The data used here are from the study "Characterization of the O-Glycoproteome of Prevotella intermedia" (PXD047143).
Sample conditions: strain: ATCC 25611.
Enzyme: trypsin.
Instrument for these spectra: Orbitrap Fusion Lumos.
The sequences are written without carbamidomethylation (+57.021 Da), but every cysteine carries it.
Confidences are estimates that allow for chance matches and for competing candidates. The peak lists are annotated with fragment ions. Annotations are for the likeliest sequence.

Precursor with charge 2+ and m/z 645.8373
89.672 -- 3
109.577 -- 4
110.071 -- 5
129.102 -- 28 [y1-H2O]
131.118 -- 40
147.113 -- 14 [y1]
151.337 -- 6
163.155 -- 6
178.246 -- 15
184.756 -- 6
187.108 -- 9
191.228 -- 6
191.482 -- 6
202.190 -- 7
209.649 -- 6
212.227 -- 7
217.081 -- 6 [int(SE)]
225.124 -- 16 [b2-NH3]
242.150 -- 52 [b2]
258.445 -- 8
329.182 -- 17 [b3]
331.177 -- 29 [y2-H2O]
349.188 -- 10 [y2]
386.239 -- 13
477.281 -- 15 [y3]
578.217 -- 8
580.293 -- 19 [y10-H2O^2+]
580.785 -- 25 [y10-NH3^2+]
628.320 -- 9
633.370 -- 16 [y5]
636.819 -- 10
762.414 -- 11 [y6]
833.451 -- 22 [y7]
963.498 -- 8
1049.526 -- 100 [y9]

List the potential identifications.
{"LQSEAEGVKW[Oxidation]K": "90%"}

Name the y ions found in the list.
y1, y2, y3, y5, y6, y7 and y9.

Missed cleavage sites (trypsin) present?
1 (after K9).

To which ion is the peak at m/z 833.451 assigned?
The signal at m/z 833.451 corresponds to y7, namely the last 7 residues (AEGVKWK), charge 1+.

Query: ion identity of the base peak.
m/z 1049.526 is due to y9, that is, the last 9 residues (SEAEGVKWK), charge 1+.